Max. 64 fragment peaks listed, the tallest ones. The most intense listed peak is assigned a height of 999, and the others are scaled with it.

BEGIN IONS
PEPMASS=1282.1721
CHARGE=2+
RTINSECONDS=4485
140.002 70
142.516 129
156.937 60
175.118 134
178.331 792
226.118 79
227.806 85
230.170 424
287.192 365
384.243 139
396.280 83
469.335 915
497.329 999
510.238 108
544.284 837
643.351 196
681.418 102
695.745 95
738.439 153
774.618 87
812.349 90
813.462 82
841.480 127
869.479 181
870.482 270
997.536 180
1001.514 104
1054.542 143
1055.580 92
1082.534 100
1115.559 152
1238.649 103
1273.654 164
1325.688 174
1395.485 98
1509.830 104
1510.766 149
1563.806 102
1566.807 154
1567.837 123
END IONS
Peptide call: [TMT6plex]-GPIPSGMQGPSPINMGAVVPQGSR, confident
Precursor error: +1.8 ppm
Share of listed intensity explained: 72%
Cleavages seen: 16 of 23
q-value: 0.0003
Protein match: Cleavage stimulation factor subunit 2 (CSTF2, P33240)
Protein positions: 476-499
Organism: Homo sapiens
Neutral mass: 2562.330 Da
Order taken from the database: P4-S5, P10-S11, P12-I13, A17-V18, P20-S23
Peak identities: 497.329 [b(3)], 469.335 [a(3)], 544.284 [y(5)], 230.170 [intact tag], 287.192 [b(1)], 870.482 [y(9)], 643.351 [y(6)], 869.479 [b(7)], 997.536 [b(8)], 1325.688 [y(13)], 1273.654 [parent-17(2+)], 1566.807 [y(16)], 738.439 [b(6)], 1115.559 [y(11)], 1054.542 [b(9)], 384.243 [b(2)], 175.118 [y(1)], 841.480 [a(7)], 1001.514 [y(10)], 1238.649 [b(11)], 681.418 [b(5)], 813.462 [y(8)], 226.118 [internal-PQ]

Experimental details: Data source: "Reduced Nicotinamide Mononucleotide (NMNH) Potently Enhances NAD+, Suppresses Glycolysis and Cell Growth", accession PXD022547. Organism: Homo sapiens. The study tests whether reduced nicotinamide mononucleotide (NMNH) raises NAD+ and NADH more strongly than NMN and how it affects glycolysis, the TCA cycle and cell growth. Proteomics of human cultured cells treated with NMNH or control used TMT sixplex labelling, so each run holds a mix of conditions, apparently split into HPLC fractions. Experimental condition: material: cultured cells. The protease here was trypsin. Fragmentation was carried out by HCD, with Orbitrap Fusion Lumos as the instrument.